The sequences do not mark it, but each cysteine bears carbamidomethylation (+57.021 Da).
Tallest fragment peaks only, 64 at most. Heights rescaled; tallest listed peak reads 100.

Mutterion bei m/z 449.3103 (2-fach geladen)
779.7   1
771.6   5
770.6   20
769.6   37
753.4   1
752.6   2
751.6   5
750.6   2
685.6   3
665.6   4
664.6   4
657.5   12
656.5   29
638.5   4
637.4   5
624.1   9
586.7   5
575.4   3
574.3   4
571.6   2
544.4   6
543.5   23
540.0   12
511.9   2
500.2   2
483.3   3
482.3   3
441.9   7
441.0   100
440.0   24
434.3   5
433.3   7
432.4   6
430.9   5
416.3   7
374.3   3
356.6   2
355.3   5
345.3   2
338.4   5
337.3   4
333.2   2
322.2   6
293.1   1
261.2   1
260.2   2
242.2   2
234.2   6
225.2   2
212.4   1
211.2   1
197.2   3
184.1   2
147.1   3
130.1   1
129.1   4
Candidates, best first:
- KLLPLVSK	99%
Formula: C43H80N10O10 | Calculated monoisotopic mass: 896.6059 Da | Precursor mass error: +0.2 ppm | Matched intensity: 38% | Bond coverage: 6 of 7 | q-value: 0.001
Fragment annotation: y(1)-H2O (129.1); y(1) (147.1); b(2)-NH3 (225.2); y(2) (234.2); y(3) (333.2); b(3)-H2O (337.3); b(3)-NH3 (338.4); b(3) (355.3); y(5) (543.5); y(5) iso1 (544.4); y(6) (656.5); y(6) iso1 (657.5); b(6) (664.6); y(7) (769.6); y(7) iso1 (770.6)

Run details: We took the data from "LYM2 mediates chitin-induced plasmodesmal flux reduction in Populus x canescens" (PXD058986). In terms of species, the sample is from Populus tremula x Populus alba. Leaf extract chitin magnetic-bead pull-down, SDS-PAGE, excised gel region in-gel trypsin digest, C18 stage tip; nanoLC on Acclaim PepMap RSLC, Orbitrap Velos Pro, data-dependent top15 CID in ion trap (MaxQuant peak lists). Protease used: trypsin. Which instrument? LTQ Orbitrap Velos. Fragments were measured at unit resolution, so match them within 0.5 m/z.